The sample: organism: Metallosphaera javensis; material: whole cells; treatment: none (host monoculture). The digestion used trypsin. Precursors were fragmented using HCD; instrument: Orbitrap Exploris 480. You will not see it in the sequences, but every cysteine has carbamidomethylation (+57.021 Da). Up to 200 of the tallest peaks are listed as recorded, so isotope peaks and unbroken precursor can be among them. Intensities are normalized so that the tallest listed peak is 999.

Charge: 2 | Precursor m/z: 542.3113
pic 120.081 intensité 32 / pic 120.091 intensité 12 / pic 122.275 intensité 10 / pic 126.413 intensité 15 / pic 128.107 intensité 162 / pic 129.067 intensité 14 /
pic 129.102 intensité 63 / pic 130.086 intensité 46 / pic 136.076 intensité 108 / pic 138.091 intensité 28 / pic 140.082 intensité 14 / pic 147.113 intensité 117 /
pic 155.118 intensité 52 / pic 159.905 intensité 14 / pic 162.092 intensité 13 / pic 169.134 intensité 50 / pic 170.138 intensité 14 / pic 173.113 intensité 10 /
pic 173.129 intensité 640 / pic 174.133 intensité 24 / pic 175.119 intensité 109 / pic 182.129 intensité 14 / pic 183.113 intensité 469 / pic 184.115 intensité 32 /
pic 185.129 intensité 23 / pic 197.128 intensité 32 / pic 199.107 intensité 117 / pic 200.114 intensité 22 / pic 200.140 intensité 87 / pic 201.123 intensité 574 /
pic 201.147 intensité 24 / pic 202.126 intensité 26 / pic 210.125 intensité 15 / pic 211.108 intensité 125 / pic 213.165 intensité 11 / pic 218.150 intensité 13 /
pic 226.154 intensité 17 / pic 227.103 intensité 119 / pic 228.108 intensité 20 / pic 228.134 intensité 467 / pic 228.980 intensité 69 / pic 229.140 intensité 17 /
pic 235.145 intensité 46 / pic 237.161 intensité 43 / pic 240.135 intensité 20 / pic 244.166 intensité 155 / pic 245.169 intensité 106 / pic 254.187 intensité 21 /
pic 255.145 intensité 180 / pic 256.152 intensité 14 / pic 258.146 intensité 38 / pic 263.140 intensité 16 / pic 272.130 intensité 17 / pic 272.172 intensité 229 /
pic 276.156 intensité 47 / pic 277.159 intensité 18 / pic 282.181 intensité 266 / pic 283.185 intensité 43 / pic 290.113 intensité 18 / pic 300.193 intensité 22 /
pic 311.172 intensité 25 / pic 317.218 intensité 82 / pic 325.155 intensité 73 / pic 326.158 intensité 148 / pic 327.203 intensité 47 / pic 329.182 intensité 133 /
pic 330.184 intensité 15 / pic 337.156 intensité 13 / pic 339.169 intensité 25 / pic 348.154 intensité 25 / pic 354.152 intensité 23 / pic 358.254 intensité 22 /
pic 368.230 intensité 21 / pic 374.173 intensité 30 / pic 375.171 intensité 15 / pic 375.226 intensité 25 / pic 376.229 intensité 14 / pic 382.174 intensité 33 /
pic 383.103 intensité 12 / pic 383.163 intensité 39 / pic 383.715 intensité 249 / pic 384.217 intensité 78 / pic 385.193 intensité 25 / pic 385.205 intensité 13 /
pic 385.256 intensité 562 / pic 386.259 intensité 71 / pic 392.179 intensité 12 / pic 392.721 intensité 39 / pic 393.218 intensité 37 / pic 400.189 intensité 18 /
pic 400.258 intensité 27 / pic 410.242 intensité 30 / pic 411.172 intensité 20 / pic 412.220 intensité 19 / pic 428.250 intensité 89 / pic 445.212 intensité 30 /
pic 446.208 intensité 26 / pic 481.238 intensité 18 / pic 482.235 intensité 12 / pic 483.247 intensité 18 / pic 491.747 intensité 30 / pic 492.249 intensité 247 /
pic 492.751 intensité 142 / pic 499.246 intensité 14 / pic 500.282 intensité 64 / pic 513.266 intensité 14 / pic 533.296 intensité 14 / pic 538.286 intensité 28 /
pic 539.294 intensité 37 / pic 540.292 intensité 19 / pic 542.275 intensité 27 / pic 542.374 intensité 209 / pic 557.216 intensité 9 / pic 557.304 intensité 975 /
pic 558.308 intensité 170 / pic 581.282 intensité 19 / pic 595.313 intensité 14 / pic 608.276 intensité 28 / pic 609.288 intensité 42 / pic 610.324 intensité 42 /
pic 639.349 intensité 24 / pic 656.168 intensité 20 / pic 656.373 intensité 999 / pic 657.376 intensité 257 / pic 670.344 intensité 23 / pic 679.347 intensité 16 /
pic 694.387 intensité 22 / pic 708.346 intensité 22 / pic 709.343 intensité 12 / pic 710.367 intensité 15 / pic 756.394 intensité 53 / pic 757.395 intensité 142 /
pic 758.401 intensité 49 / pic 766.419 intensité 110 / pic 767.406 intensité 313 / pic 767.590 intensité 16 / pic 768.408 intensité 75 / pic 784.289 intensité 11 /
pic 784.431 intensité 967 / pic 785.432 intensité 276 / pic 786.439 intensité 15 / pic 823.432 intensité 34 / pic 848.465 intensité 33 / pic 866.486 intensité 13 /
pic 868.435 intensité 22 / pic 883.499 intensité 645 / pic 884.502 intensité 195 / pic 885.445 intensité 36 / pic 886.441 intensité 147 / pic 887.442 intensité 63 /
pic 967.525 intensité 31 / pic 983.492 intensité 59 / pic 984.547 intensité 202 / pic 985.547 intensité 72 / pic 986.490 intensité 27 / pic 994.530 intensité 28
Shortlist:
* VTVQVGDLPR, probability 99%
Calculated mass: 1082.6084 Da | Error: -0.3 ppm | Share of listed intensity explained: 69% | Backbone bonds with an ion: 9 of 9 | Neutral mass: 1082.608 Da | Stretches of unproven order: none
Fragment matches:
  173.129 a_2
  174.133 a_2 iso1
  175.119 y_1
  183.113 b_2-H2O
  184.115 b_2-H2O iso1
  200.140 int(VQ-CO)
  201.123 b_2
  202.126 b_2 iso1
  228.134 int(VQ)
  229.140 int(VQ) iso1
  255.145 y_2-NH3
  272.172 y_2
  282.181 b_3-H2O
  283.185 b_3-H2O iso1
  300.193 b_3
  311.172 int(TVQ-H2O)
  327.203 int(VQV)
  329.182 int(TVQ)
  330.184 int(TVQ) iso1
  368.230 y_3-NH3
  383.715 y_7-H2O++
  384.217 y_7-H2O++ iso1
  385.205 int(VGDL)
  385.256 y_3
  386.259 y_3 iso1
  392.721 y_7++
  400.258 a_4
  410.242 b_4-H2O
  428.250 b_4
  500.282 y_4
  539.294 y_5-H2O
  557.304 y_5
  558.308 y_5 iso1
  639.349 y_6-NH3
  656.373 y_6
  657.376 y_6 iso1
  766.419 y_7-H2O
  767.406 y_7-NH3
  768.408 y_7-NH3 iso1
  784.431 y_7
  785.432 y_7 iso1
  786.439 y_7 iso2
  883.499 y_8
  884.502 y_8 iso1
  967.525 y_9-NH3
  984.547 y_9
  985.547 y_9 iso1